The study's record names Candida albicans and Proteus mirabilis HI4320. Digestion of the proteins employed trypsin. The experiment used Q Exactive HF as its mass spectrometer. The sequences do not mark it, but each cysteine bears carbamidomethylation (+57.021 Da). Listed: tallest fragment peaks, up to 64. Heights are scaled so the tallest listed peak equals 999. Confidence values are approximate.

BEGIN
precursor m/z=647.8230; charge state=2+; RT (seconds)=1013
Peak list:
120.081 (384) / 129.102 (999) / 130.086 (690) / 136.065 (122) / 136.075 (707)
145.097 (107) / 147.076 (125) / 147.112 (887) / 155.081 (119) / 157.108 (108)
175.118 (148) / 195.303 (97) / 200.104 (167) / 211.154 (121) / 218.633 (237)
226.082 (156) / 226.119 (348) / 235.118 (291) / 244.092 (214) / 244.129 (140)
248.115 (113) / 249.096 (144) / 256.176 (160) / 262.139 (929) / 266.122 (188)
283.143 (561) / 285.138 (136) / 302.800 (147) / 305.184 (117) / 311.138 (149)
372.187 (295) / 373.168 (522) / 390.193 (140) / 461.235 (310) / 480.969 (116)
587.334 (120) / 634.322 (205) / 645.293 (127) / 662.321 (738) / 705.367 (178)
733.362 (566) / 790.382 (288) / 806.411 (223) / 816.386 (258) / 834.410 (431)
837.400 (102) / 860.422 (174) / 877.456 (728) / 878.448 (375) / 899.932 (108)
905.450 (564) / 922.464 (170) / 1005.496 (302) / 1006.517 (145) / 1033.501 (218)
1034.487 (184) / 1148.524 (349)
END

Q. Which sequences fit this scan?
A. RVYGGEATAQDK
Posterior probability: 99%

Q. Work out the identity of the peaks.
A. [(129.102, "y_1-18"), (130.086, "y_1-17"), (136.075, "Y immonium"), (147.112, "y_1"), (200.104, "AQ internal"), (244.092, "QD internal"), (244.129, "y_2-18"), (256.176, "b_2"), (262.139, "y_2"), (372.187, "y_3-18"), (373.168, "y_3-17"), (390.193, "y_3"), (461.235, "y_4"), (645.293, "b_6-17"), (662.321, "b_6"), (705.367, "a_7"), (733.362, "b_7"), (806.411, "a_8"), (816.386, "b_8-18"), (834.410, "b_8"), (877.456, "a_9"), (905.450, "b_9"), (1033.501, "b_10"), (1148.524, "b_11")]

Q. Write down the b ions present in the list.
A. b2, b6, b7, b8, b9, b10 and b11.

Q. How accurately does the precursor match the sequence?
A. Compared with the calculated m/z (647.8229), the error amounts to +0.1 ppm.